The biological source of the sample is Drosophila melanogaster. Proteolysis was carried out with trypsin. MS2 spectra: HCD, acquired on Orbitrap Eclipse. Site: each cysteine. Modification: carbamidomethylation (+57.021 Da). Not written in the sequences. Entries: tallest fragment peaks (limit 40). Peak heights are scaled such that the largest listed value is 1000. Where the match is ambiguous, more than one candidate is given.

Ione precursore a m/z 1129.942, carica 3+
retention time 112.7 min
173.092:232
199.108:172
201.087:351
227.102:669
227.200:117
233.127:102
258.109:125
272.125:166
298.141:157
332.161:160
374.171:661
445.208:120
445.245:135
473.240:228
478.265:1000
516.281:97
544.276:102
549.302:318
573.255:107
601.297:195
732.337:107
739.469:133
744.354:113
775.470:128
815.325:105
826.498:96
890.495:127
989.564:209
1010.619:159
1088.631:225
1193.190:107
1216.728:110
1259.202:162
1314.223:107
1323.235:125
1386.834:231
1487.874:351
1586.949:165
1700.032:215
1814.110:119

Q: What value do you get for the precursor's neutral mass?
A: Evaluating 3 × (m/z − 1.00728) gives 3386.804 Da.

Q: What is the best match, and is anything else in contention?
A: AEAPEFVQMSVEQEILVTGIKVVDLLAPYAK
Probability: 99%
Next best: -

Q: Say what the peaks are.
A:
478.265: y4+
227.102: internal PE
374.171: internal PEF
201.087: b2+
1487.874: y14+
549.302: y5+
173.092: a2+
1386.834: y13+
473.240: internal PEFV
1088.631: y10+
1700.032: y16+
989.564: y9+
601.297: internal PEFVQ
199.108: internal PE-CO
272.125: b3+
1586.949: y15+
332.161: internal APY
298.141: internal EAP
445.245: internal LAPY
775.470: y7+
890.495: y8+
258.109: internal EQ
445.208: internal APEF
744.354: b7+
1216.728: y11+
1314.223: y24-NH3++
1193.190: y22++
732.337: internal PEFVQM